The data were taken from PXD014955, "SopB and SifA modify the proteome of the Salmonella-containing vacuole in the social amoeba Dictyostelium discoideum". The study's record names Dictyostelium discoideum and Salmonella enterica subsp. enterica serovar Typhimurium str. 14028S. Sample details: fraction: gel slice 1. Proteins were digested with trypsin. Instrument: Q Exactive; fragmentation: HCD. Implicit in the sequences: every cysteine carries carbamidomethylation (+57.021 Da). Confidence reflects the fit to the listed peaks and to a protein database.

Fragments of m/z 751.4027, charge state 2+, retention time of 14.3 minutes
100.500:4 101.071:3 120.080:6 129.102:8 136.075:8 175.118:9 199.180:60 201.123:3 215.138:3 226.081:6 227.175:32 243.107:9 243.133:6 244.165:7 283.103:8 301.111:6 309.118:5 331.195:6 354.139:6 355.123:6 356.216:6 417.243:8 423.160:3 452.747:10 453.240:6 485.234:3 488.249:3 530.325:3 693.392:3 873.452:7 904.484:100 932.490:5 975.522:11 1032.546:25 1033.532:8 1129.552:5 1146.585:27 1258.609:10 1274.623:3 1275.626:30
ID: ILENGAPNYLIER
Certainty: very high, 99%
PTMs: none
Elemental formula: C67H108N18O21
Calculated mass: 1500.7936 Da
Intensity explained: 80%
Bond coverage: 9 of 12
From protein: ABC transporter G family member 20 (abcG20, Q8T674)
Neutral mass: 1500.791 Da
What each peak is: 904.484 is y7, 199.180 is a2, 227.175 is b2, 1275.626 is y11, 1146.585 is y10, 1032.546 is y9, 975.522 is y8, 452.747 is y7 2+, 1258.609 is y11-NH3, 175.118 is y1, 243.107 is internal NGA, 417.243 is y3, 136.075 is immonium Y, 283.103 is internal ENG-H2O, 243.133 is internal LE, 356.216 is b3, 301.111 is internal ENG, 1129.552 is y10-NH3, 530.325 is y4, 693.392 is y5, 488.249 is internal PNYL, 215.138 is internal LE-CO